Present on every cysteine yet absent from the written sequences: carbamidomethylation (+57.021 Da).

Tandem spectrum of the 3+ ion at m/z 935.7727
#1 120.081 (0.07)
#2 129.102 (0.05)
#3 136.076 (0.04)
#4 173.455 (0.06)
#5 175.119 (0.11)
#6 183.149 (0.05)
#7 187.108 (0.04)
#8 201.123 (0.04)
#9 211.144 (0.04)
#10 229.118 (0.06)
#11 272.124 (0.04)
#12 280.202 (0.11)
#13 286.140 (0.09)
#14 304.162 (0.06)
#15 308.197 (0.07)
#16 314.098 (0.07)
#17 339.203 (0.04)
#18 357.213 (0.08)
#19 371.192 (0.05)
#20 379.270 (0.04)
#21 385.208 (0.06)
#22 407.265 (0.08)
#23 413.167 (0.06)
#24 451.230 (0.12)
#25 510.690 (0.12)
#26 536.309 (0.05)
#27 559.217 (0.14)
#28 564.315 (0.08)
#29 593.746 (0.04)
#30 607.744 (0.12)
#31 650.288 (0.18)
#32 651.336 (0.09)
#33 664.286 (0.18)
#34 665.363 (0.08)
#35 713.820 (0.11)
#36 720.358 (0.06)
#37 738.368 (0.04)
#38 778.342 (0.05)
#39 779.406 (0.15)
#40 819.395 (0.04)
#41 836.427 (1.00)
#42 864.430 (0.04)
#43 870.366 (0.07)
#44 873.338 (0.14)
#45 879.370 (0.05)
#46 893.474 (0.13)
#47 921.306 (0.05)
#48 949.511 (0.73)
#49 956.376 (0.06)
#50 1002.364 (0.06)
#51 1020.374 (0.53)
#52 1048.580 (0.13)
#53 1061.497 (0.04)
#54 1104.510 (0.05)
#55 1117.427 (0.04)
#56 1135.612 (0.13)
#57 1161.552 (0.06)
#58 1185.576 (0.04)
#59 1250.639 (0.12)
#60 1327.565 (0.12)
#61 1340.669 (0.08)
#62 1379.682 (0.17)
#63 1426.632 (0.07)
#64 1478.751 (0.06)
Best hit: VSFDHDGDM(+15.99)PPLVEDSVLGNTLFER
Probability correct: 0.99
Other candidates: n/a
PTMs: oxidation on M9; Intensity explained: 80%; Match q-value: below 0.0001; From protein: Hydrogenase-4 component I, small subunit (hyfI, A0AA86AN04); Position in protein: 162-186
Ion assignments:
  175.119 y1+
  304.162 y2+
  451.230 y3+
  564.315 y4+
  665.363 y5+
  779.406 y6+
  836.427 y7+
  949.511 y8+
  1048.580 y9+
  1135.612 y10+
  1250.639 y11+
  1379.682 y12+
  1478.751 y13+
  893.474 y16++
  187.108 b2+
  873.338 b8+
  1020.374 b9+
  510.690 b9++
  1117.427 b10+
  559.217 b10++
  607.744 b11++
  1327.565 b12+
  664.286 b12++
  1426.632 b13+
  713.820 b13++
  778.342 b14++
  879.370 b16++
  819.395 y7-NH3+
  956.376 b9-CH4SO+
  1002.364 b9-H2O+
  870.366 b16-H2O++
  183.149 int(PL-CO)
  201.123 int(VE-CO)
  211.144 int(PL)
  229.118 int(VE)
  308.197 int(PPL)
  357.213 int(SVLG)
  407.265 int(PPLV)
  536.309 int(PPLVE)
  651.336 int(PPLVED)
  120.081 F immonium

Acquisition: Species in the dataset: Sulfurospirillum multivorans and Sulfurospirillum cavolei NBRC 109482. Experimental condition: material: cells; extract: crude extract, short SDS gel cleanup. Digestion enzyme: trypsin. How were the spectra acquired? On Orbitrap Fusion, using HCD.